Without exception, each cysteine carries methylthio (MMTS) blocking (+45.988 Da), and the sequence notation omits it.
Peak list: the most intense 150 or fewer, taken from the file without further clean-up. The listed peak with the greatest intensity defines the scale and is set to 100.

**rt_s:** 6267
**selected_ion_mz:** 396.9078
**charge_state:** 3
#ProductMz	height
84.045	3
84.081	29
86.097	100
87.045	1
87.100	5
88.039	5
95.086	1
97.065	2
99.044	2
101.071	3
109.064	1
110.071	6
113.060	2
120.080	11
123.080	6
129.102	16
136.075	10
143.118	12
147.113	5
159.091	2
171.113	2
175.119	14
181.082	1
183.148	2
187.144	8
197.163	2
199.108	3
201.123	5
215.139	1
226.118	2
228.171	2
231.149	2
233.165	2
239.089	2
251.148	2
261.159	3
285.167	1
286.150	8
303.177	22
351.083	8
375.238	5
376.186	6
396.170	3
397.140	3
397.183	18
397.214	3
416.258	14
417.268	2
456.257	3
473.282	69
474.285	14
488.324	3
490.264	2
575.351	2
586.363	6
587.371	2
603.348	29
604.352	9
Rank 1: KVFLDIGLQR - near certain
Explained intensity: 76%
Cleavages seen: 8 of 9
Termini: one end was not made by the enzyme
Residues whose order the peaks leave open: K1-V2
Annotated peaks: immonium Q-17 84.045; immonium K-17 84.081; immonium L/I 86.097; immonium L/I 13C 87.100; immonium D 88.039; immonium Q 101.071; immonium F 120.080; IG-28 internal 143.118; IG internal 171.113; y1 175.119; b2 228.171; FL-28 internal 233.165; FL internal 261.159; y2-18 285.167; y2-17 286.150; y2 303.177; b3 375.238; FLD internal 376.186; y3 416.258; y4-17 456.257; y4 473.282; y4 13C 474.285; b4 488.324; a5 575.351; y5 586.363; y5 13C 587.371; b5 603.348; b5 13C 604.352

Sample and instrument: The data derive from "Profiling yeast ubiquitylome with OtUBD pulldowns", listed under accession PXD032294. The origin of the sample is Saccharomyces cerevisiae. Sample details: material: whole cell lysate, affinity pulldown eluate; medium: YPD; time: mid-exponential phase. The enzyme used for digestion was trypsin. What were the spectra measured on? Q Exactive.